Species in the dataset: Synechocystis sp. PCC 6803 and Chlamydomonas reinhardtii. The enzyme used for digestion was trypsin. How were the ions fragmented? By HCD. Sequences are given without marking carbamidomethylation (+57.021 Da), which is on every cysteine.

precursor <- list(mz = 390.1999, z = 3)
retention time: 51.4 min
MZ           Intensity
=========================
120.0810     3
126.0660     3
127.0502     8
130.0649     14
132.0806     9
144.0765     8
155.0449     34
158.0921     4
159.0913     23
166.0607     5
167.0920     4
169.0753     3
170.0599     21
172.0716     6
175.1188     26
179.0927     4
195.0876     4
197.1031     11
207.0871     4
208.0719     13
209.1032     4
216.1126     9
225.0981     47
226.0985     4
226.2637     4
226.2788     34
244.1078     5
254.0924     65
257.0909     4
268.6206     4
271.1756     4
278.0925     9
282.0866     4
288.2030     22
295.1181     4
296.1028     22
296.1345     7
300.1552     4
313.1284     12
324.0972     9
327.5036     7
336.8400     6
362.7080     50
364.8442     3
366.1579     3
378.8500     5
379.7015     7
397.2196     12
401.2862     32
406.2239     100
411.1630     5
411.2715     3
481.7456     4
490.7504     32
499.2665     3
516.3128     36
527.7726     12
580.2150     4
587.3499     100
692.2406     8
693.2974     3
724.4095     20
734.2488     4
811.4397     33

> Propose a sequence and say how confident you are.
1. NGWSHADLLR - 99%

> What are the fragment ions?
406.2239: y7++
587.3499: y5
362.7080: y6++
225.0981: SH internal
516.3128: y4
155.0449: b2-NH3
811.4397: y7
490.7504: y8-NH3++
401.2862: y3
175.1188: y1
159.0913: imm(W)
288.2030: y2
724.4095: y6
527.7726: y9++
397.2196: y7-H2O++
197.1031: SH-CO internal
216.1126: GW-CO internal
144.0765: a2
296.1345: SHA internal
172.0716: b2
244.1078: GW internal
411.1630: SHAD internal
158.0921: y1-NH3
271.1756: y2-NH3
207.0871: SH-H2O internal
300.1552: ADL internal
209.1032: HA internal
499.2665: y8++

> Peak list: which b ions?
b2.

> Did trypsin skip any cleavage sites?
Missed sites: 0.

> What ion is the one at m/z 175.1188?
Ion y1 is the peak at m/z 175.1188: the last residue (R), charge 1+.

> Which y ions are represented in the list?
y1, y2, y3, y4, y5, y6, y7, y8 and y9.